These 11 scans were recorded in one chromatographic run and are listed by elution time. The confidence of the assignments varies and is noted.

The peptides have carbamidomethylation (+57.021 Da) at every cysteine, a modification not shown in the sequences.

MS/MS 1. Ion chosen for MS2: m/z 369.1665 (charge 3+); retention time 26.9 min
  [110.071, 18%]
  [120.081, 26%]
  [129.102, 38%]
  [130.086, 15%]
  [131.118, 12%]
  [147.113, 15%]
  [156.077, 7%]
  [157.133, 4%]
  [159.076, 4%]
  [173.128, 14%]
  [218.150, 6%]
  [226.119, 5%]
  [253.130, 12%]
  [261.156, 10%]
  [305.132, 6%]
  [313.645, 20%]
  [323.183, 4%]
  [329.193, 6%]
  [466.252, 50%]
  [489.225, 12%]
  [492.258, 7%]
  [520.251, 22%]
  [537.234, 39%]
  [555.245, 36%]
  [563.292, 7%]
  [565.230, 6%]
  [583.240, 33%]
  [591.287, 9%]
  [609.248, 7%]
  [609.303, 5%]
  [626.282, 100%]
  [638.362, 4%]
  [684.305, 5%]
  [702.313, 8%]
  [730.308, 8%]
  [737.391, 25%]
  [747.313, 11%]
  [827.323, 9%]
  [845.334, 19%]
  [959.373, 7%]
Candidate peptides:
- ERCHFN[Deamidated]NK | 98%
Modifications: deamidation on N6
Elemental formula: C45H68N16O15S
Peak assignments: {"110.071": "immonium H", "120.081": "immonium F", "129.102": "y1-H2O+", "130.086": "y1-NH3+", "147.113": "y1+", "261.156": "y2+", "555.245": "a4+", "565.230": "b4-H2O+", "583.240": "b4+", "702.313": "a5+", "730.308": "b5+", "827.323": "b6-H2O+", "845.334": "b6+", "959.373": "b7+"}

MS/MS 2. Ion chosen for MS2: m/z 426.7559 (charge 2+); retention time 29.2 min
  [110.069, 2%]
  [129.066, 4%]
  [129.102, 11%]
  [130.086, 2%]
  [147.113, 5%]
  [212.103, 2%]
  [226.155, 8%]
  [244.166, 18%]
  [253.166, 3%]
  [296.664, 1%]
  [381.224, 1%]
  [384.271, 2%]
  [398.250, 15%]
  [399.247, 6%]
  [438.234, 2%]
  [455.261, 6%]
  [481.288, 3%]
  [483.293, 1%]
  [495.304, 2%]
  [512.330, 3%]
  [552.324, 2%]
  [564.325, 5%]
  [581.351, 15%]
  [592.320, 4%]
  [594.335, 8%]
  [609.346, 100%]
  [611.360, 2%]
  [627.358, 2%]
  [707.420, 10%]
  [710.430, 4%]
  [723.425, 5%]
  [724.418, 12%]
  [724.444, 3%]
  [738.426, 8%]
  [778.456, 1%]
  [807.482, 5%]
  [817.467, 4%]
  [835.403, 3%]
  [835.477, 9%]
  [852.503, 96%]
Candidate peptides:
- GAIRPNPK | 99%
Modifications: none
Elemental formula: C37H65N13O10
Peptide ends: one end was not made by the enzyme
Peak assignments: {"129.066": "b2+", "129.102": "y1-H2O+", "130.086": "y1-NH3+", "147.113": "y1+", "212.103": "int PN", "226.155": "y2-H2O+", "244.166": "y2+", "296.664": "b6-NH3++", "381.224": "b4-NH3+", "398.250": "b4+", "438.234": "y4-NH3+", "455.261": "y4+", "481.288": "int IRPN", "495.304": "b5+", "581.351": "a6+", "592.320": "b6-NH3+", "594.335": "y5-NH3+", "609.346": "b6+", "611.360": "y5+", "707.420": "y6-NH3+", "724.444": "y6+", "778.456": "y7-NH3+", "852.503": "prec+"}

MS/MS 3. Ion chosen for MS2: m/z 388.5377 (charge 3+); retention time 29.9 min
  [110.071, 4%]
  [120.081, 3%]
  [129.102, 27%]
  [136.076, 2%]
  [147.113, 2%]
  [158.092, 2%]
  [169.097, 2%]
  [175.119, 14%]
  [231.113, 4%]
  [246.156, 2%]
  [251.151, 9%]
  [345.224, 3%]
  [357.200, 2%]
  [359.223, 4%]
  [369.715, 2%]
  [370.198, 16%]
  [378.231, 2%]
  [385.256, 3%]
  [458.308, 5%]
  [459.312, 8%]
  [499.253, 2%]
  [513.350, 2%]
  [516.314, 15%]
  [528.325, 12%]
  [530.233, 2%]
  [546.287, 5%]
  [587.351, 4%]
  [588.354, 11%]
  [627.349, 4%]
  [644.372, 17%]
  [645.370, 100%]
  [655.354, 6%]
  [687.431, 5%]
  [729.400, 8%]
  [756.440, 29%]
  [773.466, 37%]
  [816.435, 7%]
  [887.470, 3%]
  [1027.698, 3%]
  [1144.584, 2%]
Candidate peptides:
- QFASGGSPQKR at M+1 | 90%
Modifications: none
Elemental formula: C49H79N17O16
Peak assignments: {"120.081": "immonium F", "158.092": "y1-NH3+", "175.119": "y1+", "528.325": "y4+", "530.233": "b6-H2O+", "655.354": "y6-NH3+", "729.400": "y7+", "816.435": "y8+", "887.470": "y9+"}

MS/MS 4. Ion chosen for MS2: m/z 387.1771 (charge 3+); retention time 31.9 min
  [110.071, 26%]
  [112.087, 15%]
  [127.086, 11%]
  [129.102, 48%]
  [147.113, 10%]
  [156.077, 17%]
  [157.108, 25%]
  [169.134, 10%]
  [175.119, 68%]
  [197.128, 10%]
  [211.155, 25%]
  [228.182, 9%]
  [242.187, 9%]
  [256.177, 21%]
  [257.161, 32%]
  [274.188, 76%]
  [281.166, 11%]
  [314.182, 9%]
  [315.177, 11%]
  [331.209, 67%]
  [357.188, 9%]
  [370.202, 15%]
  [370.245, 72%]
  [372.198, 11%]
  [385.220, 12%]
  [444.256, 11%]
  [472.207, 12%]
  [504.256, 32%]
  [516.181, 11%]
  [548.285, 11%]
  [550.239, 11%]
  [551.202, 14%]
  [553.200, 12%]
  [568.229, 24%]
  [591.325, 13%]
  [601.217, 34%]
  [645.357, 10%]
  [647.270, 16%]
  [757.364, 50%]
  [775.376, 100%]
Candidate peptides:
- GDHQDVM[Oxidation]SVR | 50%
Peak assignments: {"110.071": "immonium H", "112.087": "immonium R-NH3", "157.108": "y1-H2O+", "175.119": "y1+", "256.177": "y2-H2O+", "257.161": "y2-NH3+", "274.188": "y2+", "444.256": "y4-CH4SO+", "553.200": "b5+"}

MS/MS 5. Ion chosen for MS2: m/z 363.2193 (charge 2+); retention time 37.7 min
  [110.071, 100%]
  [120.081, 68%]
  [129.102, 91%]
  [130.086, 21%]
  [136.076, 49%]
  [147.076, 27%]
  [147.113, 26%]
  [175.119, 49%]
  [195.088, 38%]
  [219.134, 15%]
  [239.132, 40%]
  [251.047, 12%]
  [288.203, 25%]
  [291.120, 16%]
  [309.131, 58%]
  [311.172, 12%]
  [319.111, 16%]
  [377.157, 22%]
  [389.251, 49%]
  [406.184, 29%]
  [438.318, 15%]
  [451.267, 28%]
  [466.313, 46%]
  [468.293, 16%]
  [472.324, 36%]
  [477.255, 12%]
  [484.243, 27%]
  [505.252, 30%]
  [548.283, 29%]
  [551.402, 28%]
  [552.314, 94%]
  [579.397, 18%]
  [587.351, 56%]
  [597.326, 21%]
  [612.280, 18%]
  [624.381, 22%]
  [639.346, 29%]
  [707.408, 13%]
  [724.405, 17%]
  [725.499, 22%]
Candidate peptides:
- TGVAHIK | 60%
Peak assignments: {"110.071": "immonium H", "129.102": "y1-H2O+", "130.086": "y1-NH3+", "147.113": "y1+", "311.172": "b4-H2O+", "451.267": "y4-NH3+", "468.293": "y4+", "624.381": "y6+"}

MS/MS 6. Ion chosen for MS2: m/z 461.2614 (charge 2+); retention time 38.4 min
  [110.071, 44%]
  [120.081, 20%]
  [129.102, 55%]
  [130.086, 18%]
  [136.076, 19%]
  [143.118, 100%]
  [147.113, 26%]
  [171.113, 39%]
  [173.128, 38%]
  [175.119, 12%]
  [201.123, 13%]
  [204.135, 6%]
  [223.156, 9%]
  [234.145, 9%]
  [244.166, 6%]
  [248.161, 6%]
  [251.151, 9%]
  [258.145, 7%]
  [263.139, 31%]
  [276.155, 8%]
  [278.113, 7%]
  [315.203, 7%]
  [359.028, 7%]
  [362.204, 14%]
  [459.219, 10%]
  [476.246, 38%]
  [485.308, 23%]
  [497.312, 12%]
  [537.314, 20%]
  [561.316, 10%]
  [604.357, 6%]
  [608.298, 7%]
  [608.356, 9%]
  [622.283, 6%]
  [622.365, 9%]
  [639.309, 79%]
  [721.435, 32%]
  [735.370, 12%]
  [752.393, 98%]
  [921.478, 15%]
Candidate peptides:
- GEIHPALGK | 80%
Peak assignments: {"110.071": "immonium H", "129.102": "y1-H2O+", "130.086": "y1-NH3+", "147.113": "y1+", "204.135": "y2+", "485.308": "y5+", "622.365": "y6+"}

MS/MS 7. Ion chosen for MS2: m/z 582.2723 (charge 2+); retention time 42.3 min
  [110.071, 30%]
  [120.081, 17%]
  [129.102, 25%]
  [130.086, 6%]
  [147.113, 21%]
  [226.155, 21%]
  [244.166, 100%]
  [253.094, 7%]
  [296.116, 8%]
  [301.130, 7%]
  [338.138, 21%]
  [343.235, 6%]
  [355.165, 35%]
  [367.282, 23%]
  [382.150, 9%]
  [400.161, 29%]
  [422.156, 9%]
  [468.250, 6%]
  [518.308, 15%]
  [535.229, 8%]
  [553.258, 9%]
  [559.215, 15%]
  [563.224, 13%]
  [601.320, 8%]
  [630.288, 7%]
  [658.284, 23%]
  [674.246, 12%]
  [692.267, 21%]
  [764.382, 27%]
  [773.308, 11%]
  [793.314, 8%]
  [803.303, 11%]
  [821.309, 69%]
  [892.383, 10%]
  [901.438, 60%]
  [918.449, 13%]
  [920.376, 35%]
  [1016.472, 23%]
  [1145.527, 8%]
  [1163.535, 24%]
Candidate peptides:
- FDHYEEVPK | 99%
Modifications: none
Elemental formula: C54H74N12O17
Peptide ends: one end was not made by the enzyme
Peak assignments: {"110.071": "immonium H", "120.081": "immonium F", "129.102": "y1-H2O+", "130.086": "y1-NH3+", "147.113": "y1+", "226.155": "y2-H2O+", "244.166": "y2+", "253.094": "int DH", "301.130": "int HY", "343.235": "y3+", "382.150": "b3-H2O+", "400.161": "b3+", "422.156": "int YEE", "535.229": "a4+", "559.215": "int HYEE", "563.224": "b4+", "601.320": "y5+", "692.267": "b5+", "764.382": "y6+", "793.314": "a6+", "803.303": "b6-H2O+", "821.309": "b6+", "892.383": "a7+", "901.438": "y7+", "920.376": "b7+", "1016.472": "y8+", "1163.535": "prec+"}

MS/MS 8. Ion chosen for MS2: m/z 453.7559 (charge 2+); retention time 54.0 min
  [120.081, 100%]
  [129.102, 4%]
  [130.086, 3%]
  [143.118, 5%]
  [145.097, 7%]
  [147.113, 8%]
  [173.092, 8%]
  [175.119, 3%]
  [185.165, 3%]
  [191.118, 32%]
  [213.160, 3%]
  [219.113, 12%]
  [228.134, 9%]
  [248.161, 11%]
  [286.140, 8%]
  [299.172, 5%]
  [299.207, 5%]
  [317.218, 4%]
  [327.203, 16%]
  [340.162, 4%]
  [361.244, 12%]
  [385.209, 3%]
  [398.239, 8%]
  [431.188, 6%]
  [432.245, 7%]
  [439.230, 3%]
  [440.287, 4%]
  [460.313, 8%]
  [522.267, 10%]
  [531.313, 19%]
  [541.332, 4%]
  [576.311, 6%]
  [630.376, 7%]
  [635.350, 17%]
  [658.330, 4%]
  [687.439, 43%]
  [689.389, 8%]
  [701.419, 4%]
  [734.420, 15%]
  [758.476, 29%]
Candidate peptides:
- TAVIEFAR | 65%
Peak assignments: {"120.081": "immonium F", "145.097": "a2+", "173.092": "b2+", "175.119": "y1+", "522.267": "y4+", "635.350": "y5+", "734.420": "y6+"}

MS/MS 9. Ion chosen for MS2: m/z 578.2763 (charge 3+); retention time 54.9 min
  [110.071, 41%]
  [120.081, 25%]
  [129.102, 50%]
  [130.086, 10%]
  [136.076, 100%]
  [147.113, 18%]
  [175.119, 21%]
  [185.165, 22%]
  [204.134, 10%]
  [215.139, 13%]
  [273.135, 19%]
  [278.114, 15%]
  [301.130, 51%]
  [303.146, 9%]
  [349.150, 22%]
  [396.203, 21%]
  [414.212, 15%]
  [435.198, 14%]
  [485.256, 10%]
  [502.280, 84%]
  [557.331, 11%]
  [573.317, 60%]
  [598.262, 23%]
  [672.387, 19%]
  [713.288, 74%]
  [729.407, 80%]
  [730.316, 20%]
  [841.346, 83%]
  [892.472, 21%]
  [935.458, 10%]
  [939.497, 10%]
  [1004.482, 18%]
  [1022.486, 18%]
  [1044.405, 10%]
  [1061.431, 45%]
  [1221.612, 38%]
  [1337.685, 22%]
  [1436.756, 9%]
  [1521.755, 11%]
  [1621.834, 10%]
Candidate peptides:
- RDYYDQYGVAPMVR | 99%
Modifications: none
Elemental formula: C77H113N21O23S
Peptide ends: one end was not made by the enzyme
Peak assignments: {"136.076": "immonium Y", "175.119": "y1+", "349.150": "int QYG", "435.198": "b3+", "485.256": "y4-NH3+", "502.280": "y4+", "573.317": "y5+", "598.262": "b4+", "672.387": "y6+", "713.288": "b5+", "729.407": "y7+", "730.316": "b12++", "841.346": "b6+", "892.472": "y8+", "1044.405": "b8-NH3+", "1061.431": "b8+"}

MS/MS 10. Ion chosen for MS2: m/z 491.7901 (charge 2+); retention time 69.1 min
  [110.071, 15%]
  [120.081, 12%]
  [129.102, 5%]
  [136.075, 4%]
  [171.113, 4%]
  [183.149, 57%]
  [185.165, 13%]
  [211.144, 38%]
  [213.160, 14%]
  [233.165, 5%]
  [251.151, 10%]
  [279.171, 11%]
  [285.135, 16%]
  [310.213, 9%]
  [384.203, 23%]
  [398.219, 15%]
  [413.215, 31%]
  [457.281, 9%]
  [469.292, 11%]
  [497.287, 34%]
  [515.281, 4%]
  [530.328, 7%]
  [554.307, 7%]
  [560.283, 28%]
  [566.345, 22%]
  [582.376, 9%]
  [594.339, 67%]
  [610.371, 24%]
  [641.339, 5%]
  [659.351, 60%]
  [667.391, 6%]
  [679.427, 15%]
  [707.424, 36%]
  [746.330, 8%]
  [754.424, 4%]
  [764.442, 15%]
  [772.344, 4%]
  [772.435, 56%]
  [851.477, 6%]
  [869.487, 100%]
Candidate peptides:
- LPLVFHLGS | 99%
Modifications: none
Elemental formula: C48H75N11O11
Peptide ends: one end was not made by the enzyme
Peak assignments: {"110.071": "immonium H", "120.081": "immonium F", "171.113": "int LG", "183.149": "a2+", "185.165": "int LV-CO", "211.144": "b2+", "213.160": "int LV", "251.151": "int HL", "285.135": "int FH", "310.213": "int PLV", "384.203": "int VFH", "398.219": "int FHL", "413.215": "y4+", "457.281": "int PLVF", "497.287": "int LVFH", "560.283": "y5+", "594.339": "int PLVFH", "641.339": "y6-H2O+", "659.351": "y6+", "679.427": "a6+", "707.424": "b6+", "754.424": "y7-H2O+", "772.435": "y7+", "851.477": "y8-H2O+", "869.487": "y8+"}

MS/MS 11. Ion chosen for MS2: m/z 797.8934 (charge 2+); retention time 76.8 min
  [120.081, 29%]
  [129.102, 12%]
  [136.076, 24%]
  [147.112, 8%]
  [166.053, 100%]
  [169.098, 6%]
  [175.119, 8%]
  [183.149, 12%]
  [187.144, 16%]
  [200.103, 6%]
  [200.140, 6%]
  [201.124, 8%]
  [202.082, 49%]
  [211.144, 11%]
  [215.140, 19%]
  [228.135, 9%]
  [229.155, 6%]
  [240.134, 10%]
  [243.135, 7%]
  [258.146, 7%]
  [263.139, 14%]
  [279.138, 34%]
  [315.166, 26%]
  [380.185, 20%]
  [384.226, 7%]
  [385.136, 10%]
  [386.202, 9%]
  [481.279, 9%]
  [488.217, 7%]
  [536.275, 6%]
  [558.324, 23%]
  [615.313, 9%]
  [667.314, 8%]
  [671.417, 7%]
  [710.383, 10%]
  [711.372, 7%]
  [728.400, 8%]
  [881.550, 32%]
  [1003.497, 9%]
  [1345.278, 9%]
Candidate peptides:
- SNIAQTLAEMGVTLM[Oxidation] | 99%
Modifications: oxidation on M15
Elemental formula: C66H115N17O24S2
Peptide ends: one end was not made by the enzyme
Peak assignments: {"166.053": "y1+", "200.103": "int AQ", "200.140": "int NI-CO", "201.124": "int VT", "202.082": "b2+", "215.140": "y2-CH4SO+", "228.135": "int NI", "240.134": "int GVT-H2O", "258.146": "int GVT", "279.138": "y2+", "315.166": "b3+", "380.185": "y3+", "386.202": "b4+", "536.275": "y5+", "615.313": "b6+", "667.314": "y6+", "710.383": "b7-H2O+", "711.372": "b7-NH3+", "728.400": "b7+"}

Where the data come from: Cell-free extracts and soluble and membrane fractions from cultures grown on H2 with tetrachloroethene were analysed by discovery shotgun proteomics. These runs guided peptide selection for a targeted, heavy-peptide quantification. Enzyme used for proteolysis: trypsin. Source instrument: Orbitrap Exploris 480.